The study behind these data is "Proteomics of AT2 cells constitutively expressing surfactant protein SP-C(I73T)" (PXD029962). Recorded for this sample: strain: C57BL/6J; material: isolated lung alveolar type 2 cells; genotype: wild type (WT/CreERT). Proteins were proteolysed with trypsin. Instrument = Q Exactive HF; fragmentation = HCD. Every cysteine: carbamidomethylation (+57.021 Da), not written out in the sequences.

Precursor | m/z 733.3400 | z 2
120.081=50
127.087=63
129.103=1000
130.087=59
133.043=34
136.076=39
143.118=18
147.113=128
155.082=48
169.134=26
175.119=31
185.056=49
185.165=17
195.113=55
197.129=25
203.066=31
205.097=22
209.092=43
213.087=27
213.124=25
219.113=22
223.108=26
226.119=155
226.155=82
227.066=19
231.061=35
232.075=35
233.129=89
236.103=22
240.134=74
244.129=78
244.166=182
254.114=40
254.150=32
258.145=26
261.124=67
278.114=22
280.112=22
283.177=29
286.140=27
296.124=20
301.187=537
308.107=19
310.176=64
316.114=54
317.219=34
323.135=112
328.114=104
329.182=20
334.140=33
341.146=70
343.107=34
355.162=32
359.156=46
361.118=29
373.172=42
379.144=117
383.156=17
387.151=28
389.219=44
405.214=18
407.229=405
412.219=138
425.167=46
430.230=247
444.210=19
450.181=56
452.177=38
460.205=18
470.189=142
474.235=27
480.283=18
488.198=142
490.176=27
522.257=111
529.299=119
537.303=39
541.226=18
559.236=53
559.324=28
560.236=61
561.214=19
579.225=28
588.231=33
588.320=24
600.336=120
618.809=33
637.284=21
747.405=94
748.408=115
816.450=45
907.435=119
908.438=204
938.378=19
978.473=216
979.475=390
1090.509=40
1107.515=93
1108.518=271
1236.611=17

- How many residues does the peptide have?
  Residue count: 13.

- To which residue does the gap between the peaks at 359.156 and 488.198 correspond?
  That is a gap of 129.042, so it matches glutamate (E) (residue mass 129.043).

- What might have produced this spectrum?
  #1 DDKEACFAVEGPK, probability 99%

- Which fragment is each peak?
  147.113 [y1] | 244.166 [y2] | 301.187 [y3] | 430.230 [y4] | 529.299 [y5] | 600.336 [y6] | 747.405 [y7] | 907.435 [y8] | 978.473 [y9] | 1107.515 [y10] | 231.061 [b2] | 359.156 [b3] | 488.198 [b4] | 559.236 [b5] | 129.103 [y1-H2O] | 130.087 [y1-NH3] | 226.155 [y2-H2O] | 283.177 [y3-H2O] | 412.219 [y4-H2O] | 341.146 [b3-H2O] | 470.189 [b4-H2O] | 541.226 [b5-H2O] | 203.066 [a2] | 460.205 [a4] | 286.140 [internal-VEG] | 329.182 [internal-KEA] | 343.107 [internal-EAC-H2O] | 355.162 [internal-DKE-H2O] | 361.118 [internal-EAC] | 373.172 [internal-DKE] | 379.144 [internal-ACF] | 444.210 [internal-DKEA] | 450.181 [internal-ACFA] | 120.081 [immonium F] | 133.043 [immonium C(cam)]

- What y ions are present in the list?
  y1, y2, y3, y4, y5, y6, y7, y8, y9 and y10.

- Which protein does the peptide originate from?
  Albumin (ALB, P02769, Bos taurus), residues 585 to 597.

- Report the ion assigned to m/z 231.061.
  The ion b2 accounts for m/z 231.061: the first 2 residues (DD), charge 1+.

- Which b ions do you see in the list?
  b2, b3, b4 and b5.